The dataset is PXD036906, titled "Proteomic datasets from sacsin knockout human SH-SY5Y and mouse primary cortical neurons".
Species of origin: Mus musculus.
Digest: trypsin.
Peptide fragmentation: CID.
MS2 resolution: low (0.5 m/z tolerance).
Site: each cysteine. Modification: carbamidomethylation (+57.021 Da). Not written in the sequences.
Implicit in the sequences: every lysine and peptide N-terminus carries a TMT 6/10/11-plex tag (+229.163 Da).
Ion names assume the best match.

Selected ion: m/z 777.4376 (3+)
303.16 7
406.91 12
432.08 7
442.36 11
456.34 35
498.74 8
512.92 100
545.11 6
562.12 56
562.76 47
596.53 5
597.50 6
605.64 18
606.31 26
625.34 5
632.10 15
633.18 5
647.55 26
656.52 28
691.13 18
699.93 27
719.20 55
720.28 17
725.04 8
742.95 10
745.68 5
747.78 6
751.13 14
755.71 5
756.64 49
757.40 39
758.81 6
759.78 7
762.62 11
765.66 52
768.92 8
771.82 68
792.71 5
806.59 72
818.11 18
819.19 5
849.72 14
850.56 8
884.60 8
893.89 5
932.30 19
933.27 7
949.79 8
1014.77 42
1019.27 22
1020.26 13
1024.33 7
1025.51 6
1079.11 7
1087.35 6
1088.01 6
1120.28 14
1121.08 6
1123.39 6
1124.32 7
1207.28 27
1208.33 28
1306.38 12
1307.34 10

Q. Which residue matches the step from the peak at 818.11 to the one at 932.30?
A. A gap of 114.19 fits asparagine (N), residue mass 114.04.

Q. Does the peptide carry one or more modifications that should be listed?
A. No reportable modification.

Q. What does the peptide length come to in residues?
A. Number of residues: 20.

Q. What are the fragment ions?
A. [(432.08, "y4"), (545.11, "y5 +L"), (632.10, "y6 +S"), (719.20, "y7 +S"), (818.11, "y8 +V"), (932.30, "y9 +N"), (1019.27, "y10 +S"), (1120.28, "y11 +T"), (1207.28, "y12 +S"), (1306.38, "y13 +V"), (759.78, "y15^2+ +VL"), (456.34, "b6^2+"), (1024.33, "b7 +L"), (512.92, "b7^2+"), (1123.39, "b8 +V"), (562.12, "b8^2+"), (605.64, "b9^2+ +S"), (656.52, "b10^2+ +T"), (699.93, "b11^2+ +S"), (756.64, "b12^2+ +N"), (806.59, "b13^2+ +V"), (849.72, "b14^2+ +S"), (949.79, "b16^2+ +SL"), (1014.77, "b17^2+ +E"), (747.78, "b12-H2O^2+"), (633.18, "y6 M+1"), (720.28, "y7 M+1"), (819.19, "y8 M+1"), (933.27, "y9 M+1"), (1020.26, "y10 M+1"), (1307.34, "y13 M+1")]

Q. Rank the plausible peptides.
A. RQGIQVLVSTSNVSSLEGAR
Est. probability: 99%

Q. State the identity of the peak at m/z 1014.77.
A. The peak at m/z 1014.77 comes from b17^2+, that is, the first 17 residues (RQGIQVLVSTSNVSSLE), charge 2+.

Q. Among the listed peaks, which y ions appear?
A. y4, y5, y6, y7, y8, y9, y10, y11, y12, y13 and y15.

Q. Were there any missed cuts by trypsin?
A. Yes, 1: after R1.

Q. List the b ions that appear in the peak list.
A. b6, b7, b8, b9, b10, b11, b12, b13, b14, b16 and b17.